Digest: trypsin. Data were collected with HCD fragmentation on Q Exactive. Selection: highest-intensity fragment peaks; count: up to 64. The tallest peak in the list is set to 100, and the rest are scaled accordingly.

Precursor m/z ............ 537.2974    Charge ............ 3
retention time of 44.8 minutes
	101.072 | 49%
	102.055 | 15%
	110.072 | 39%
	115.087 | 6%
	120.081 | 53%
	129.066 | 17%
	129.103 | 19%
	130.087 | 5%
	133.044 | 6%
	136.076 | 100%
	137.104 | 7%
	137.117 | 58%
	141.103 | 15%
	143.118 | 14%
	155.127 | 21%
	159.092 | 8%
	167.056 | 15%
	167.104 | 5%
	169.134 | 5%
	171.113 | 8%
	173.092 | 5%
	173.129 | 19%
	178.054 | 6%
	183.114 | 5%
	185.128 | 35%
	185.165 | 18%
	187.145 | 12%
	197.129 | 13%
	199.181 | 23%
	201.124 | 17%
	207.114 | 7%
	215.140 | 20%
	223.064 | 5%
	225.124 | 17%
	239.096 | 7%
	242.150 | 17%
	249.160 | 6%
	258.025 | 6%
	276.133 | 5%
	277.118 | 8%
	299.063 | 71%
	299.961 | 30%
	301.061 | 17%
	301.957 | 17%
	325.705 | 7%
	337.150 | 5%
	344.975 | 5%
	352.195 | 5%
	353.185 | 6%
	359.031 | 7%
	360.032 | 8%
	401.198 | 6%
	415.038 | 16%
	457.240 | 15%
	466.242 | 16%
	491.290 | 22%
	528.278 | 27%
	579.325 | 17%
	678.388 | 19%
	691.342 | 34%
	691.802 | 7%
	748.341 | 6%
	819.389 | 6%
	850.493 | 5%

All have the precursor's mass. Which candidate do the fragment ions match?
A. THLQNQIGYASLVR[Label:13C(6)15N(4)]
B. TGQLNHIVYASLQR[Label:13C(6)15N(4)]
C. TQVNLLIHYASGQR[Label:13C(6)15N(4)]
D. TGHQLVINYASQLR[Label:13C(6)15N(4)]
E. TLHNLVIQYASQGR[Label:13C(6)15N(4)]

TLHNLVIQYASQGR[Label:13C(6)15N(4)], option E. Count the b and y ions that match: 2 for A, 1 for B, 4 for C, 1 for D and 10 for E.

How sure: secure, 99%
Interpreted peaks:
mz,ion
185.128,y1
242.150,y2
457.240,y4
528.278,y5
691.342,y6
215.140,b2
352.195,b3
466.242,b4
579.325,b5
678.388,b6
225.124,y2-NH3
353.185,y3-NH3
401.198,y7-H2O 2+
197.129,b2-H2O
187.145,a2
101.072,immonium Q
110.072,immonium H
136.076,immonium Y